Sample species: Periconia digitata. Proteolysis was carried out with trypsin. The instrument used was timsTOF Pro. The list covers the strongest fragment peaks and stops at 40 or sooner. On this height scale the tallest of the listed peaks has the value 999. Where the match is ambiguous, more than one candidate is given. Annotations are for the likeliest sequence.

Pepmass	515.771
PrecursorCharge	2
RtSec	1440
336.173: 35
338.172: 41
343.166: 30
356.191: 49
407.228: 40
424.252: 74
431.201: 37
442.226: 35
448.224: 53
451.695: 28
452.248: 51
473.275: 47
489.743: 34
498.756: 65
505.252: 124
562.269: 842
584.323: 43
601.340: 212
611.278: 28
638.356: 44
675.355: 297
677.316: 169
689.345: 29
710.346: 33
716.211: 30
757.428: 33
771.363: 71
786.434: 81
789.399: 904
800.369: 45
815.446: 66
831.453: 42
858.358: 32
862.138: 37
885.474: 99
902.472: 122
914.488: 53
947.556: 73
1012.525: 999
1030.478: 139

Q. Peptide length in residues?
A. The peptide is 9 residues long.

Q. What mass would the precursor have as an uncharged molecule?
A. Applying (m/z − 1.00728) × 2 yields 1029.527 Da.

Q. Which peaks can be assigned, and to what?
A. 448.22 (y3+), 505.25 (y4+), 562.27 (y5+), 675.36 (y6+), 789.40 (y7+), 902.47 (y8+), 356.19 (b3+), 431.20 (y3-NH3+), 452.25 (b4-NH3+)

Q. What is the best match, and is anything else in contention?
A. QINIGGWSR
Confidence: 99%